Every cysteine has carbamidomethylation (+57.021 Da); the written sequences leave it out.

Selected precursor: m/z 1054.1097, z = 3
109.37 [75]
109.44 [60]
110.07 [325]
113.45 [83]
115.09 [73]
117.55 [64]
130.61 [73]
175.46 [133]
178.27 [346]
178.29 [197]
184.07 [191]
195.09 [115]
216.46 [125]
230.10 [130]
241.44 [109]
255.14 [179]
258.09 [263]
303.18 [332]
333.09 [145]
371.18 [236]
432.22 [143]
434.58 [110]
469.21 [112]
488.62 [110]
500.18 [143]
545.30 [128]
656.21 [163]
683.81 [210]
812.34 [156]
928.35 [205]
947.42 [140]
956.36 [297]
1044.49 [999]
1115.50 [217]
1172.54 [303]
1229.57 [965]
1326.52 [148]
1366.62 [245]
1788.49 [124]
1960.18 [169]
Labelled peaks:
303.18	y3 +AGR
432.22	y4 +E
545.30	y5 +L
947.42	y8 +CQN
1044.49	y9 +P
1172.54	y11 +GA
1229.57	y12 +G
1366.62	y13 +H
683.81	y13 2+
812.34	y15 2+ +PC
956.36	b10
1326.52	b13 +PCL
184.07	b3-H2O
469.21	b6-H2O
928.35	a10
195.09	int HG
230.10	int PC-CO
258.09	int PC
333.09	int CGD
371.18	int PCL
110.07	H immonium
What it could be:
1. GSGVGECGDHPCLPNPCHGGAPCQNLEAGR	probable
Monoisotopic mass: 3159.3128 Da
Precursor mass error: -1.7 ppm
Intensity explained: 69%
Bonds covered: 11 of 29
Protein's organism: Homo sapiens
Observed mass: 3159.307 Da
Order not fixed by the main ion series: G1-H10, P11-L13, P14-N15, P16-C17, G20-A21, C23-N25, A28-R30

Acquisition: In terms of species, the sample is from Homo sapiens. Sample details: material: conditioned medium; strain: follower subpopulation. Cleavage enzyme: trypsin. Fragment spectra were generated by HCD and measured on Thermo Orbitrap Fusion Lumos Tribrid.